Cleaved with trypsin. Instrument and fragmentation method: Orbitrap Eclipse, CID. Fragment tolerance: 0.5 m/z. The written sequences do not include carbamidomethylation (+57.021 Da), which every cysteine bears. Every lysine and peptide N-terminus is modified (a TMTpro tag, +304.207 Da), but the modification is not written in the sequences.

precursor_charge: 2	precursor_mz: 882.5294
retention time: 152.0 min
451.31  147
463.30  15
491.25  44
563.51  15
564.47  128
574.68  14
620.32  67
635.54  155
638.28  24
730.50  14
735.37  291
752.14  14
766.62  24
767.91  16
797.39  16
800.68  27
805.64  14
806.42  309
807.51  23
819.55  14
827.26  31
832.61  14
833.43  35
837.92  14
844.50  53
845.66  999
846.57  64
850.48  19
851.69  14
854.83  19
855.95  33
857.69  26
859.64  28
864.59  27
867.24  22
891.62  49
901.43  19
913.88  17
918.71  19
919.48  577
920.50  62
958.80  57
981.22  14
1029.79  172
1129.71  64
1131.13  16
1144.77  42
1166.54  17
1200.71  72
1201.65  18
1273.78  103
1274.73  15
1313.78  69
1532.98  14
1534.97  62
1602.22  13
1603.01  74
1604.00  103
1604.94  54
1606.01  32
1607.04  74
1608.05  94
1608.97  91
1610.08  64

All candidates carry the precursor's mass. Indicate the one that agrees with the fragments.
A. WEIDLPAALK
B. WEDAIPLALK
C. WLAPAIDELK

Candidate B.

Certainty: 0.99
Interpreted peaks:
- y1+ +K, 451.31
- y2+ +L, 564.47
- y3+ +A, 635.54
- y5+ +PL, 845.66
- y6+ +I, 958.80
- y7+ +A, 1029.79
- y8+ +D, 1144.77
- y9+ +E, 1273.78
- b1+ +W, 491.25
- b2+ +E, 620.32
- b3+ +D, 735.37
- b4+ +A, 806.42
- b5+ +I, 919.48
- b7+ +PL, 1129.71
- b8+ +A, 1200.71
- b9+ +L, 1313.78
- a5+, 891.62
- b4+ isotope, 807.51
- y5+ isotope, 846.57
- b5+ isotope, 920.50
- b8+ isotope, 1201.65
- y9+ isotope, 1274.73